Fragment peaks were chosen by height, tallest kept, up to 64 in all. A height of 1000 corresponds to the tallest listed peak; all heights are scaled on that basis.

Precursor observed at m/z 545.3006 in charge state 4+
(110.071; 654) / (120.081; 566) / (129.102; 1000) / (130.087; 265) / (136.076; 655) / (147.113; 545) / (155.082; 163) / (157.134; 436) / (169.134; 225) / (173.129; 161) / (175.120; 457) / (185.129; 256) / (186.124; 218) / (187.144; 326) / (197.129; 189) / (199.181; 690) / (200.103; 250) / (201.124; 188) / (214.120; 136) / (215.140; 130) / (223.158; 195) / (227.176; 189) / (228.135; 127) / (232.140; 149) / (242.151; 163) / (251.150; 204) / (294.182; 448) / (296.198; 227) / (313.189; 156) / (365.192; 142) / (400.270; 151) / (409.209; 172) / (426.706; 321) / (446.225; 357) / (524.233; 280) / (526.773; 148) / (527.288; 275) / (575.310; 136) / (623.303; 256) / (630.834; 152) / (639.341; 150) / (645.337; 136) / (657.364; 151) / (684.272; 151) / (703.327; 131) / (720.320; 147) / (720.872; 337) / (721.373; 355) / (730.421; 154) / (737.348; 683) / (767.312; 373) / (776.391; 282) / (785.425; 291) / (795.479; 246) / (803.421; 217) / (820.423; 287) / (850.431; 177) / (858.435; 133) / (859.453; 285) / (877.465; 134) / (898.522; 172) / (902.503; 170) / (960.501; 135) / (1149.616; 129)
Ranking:
#1 LLQALAQYQNHLQEQPRK (near certain, 99%)
Calculated mass: 2177.1705 Da; Precursor mass error: +1.3 ppm; Bond coverage: 10 of 17; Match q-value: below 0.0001; Protein's organism: Homo sapiens; Measured neutral mass: 2177.173 Da
Annotated peaks: 147.113 [y1]; 400.270 [y3]; 657.364 [y5]; 785.425 [y6]; 898.522 [y7]; 1149.616 [y9]; 575.310 [y9++]; 639.341 [y10++]; 720.872 [y11++]; 820.423 [y13++]; 227.176 [b2]; 129.102 [y1-H2O]; 130.087 [y1-NH3]; 630.834 [y10-NH3++]; 776.391 [y12-NH3++]; 199.181 [a2]; 313.189 [internal LQA]; 365.192 [internal NHL]; 110.071 [imm H]; 136.076 [imm Y]; 721.373 [y11++ isotope]

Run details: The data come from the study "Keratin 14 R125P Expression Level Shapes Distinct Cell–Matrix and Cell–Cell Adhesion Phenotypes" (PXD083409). In terms of species, the sample is from Homo sapiens. Experimental condition: material: integrin adhesion complexes from keratinocytes; time: 72 h culture; extract: DTBP-crosslinked integrin adhesion complex isolation, in-gel trypsin digestion. Protease used: trypsin. Spectra were acquired on Q Exactive HF.